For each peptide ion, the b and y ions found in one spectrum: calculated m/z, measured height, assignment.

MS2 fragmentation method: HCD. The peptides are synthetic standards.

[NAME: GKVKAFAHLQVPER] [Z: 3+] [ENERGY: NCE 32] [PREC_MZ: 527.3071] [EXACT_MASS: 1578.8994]
Peak	Mass	Int.	ion
1	175.119	0.380	y_1
2	186.124	0.750	b_2
3	201.111	0.010	y_3²⁺
4	285.192	0.350	b_3
5	304.162	0.020	y_2
6	371.216	0.040	y_6²⁺
7	401.214	0.610	y_3
8	413.287	0.040	b_4
9	420.248	0.520	b_8²⁺
10	439.746	0.330	y_7²⁺
11	475.264	0.120	y_8²⁺
12	476.790	0.230	b_9²⁺
13	484.324	0.030	b_5
14	500.283	0.440	y_4
15	540.819	0.310	b_10²⁺
16	548.799	0.200	y_9²⁺
17	584.317	0.620	y_10²⁺
18	590.353	0.130	b_11²⁺
19	628.341	0.920	y_5
20	631.393	0.020	b_6
21	648.365	1.000	y_11²⁺
22	697.899	0.690	y_12²⁺
23	702.430	0.110	b_7
24	703.401	0.070	b_13²⁺
25	741.425	0.630	y_6
26	839.489	0.140	b_8
27	878.484	0.190	y_7
28	949.521	0.090	y_8
29	952.573	0.020	b_9
30	1096.590	0.050	y_9
31	1167.627	0.070	y_10

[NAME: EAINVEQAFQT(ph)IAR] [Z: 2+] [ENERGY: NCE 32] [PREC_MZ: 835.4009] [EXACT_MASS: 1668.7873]
Peak	Mass	Int.	ion
1	175.119	0.430	y_1
2	201.087	1.000	b_2
3	246.156	0.750	y_2
4	314.171	0.230	b_3
5	359.240	0.540	y_3
6	428.214	0.310	b_4
7	527.282	0.440	b_5
8	668.313	0.170	y_5
9	815.381	0.750	y_6
10	886.418	0.800	y_7
11	1143.519	0.940	y_9
12	1242.588	0.480	y_10
13	1356.631	0.370	y_11

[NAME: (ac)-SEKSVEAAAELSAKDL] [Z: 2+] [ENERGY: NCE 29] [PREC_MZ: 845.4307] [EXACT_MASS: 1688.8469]
Peak	Mass	Int.	ion
1	130.050	0.040	b_1
2	247.129	0.050	y_2
3	259.092	0.020	b_2
4	375.224	0.660	y_3
5	387.187	0.240	b_3
6	422.706	0.060	b_8²⁺
7	446.261	0.280	y_4
8	458.225	0.220	b_9²⁺
9	474.219	0.330	b_4
10	522.746	0.080	b_10²⁺
11	533.293	0.480	y_5
12	573.288	0.230	b_5
13	579.288	0.050	b_11²⁺
14	622.804	0.050	b_12²⁺
15	646.377	0.290	y_6
16	702.330	0.200	b_6
17	716.388	0.290	y_14²⁺
18	773.368	0.160	b_7
19	775.420	0.210	y_7
20	779.883	1.000	b_15²⁺
21	780.909	0.100	y_15²⁺
22	844.405	0.190	b_8
23	846.457	0.370	y_8
24	915.442	0.210	b_9
25	917.494	0.300	y_9
26	988.531	0.390	y_10
27	1044.484	0.330	b_10
28	1117.573	0.490	y_11
29	1157.568	0.190	b_11
30	1216.642	0.340	y_12
31	1244.600	0.070	b_12
32	1303.674	0.590	y_13
33	1315.638	0.140	b_13
34	1431.769	0.030	y_14

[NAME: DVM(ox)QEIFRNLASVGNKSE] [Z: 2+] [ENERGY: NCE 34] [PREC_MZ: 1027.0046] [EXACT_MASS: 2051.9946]
Peak	Mass	Int.	ion
1	148.060	0.097	y_1
2	215.103	0.194	b_2
3	362.138	0.129	b_3
4	363.187	0.677	y_3
5	477.230	0.258	y_4
6	534.252	1.000	y_5
7	575.271	0.129	b_9²⁺
8	619.239	0.290	b_5
9	631.814	0.129	b_10²⁺
10	633.320	0.323	y_6
11	720.352	0.516	y_7
12	732.323	0.129	b_6
13	791.389	0.194	y_8
14	846.439	0.129	y_15²⁺
15	919.957	0.097	y_16²⁺
16	953.478	0.516	b_17²⁺
17	969.491	0.161	y_17²⁺
18	1018.516	0.709	y_10
19	1174.617	0.129	y_11
20	1262.620	0.161	b_10
21	1321.686	0.129	y_12
22	1333.657	0.323	b_11
23	1420.689	0.161	b_12
24	1519.757	0.161	b_13

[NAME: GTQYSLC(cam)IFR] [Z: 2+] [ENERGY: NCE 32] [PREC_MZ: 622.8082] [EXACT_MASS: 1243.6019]
Peak	Mass	Int.	ion
1	159.076	0.170	b_2
2	175.119	0.200	y_1
3	287.135	0.150	b_3
4	322.187	0.250	y_2
5	354.697	0.020	y_5²⁺
6	435.271	0.160	y_3
7	450.198	0.040	b_4
8	537.230	0.020	b_5
9	595.302	0.540	y_4
10	708.386	0.360	y_5
11	795.418	1.000	y_6
12	958.482	0.880	y_7
13	1070.498	0.080	b_9
14	1086.540	0.120	y_8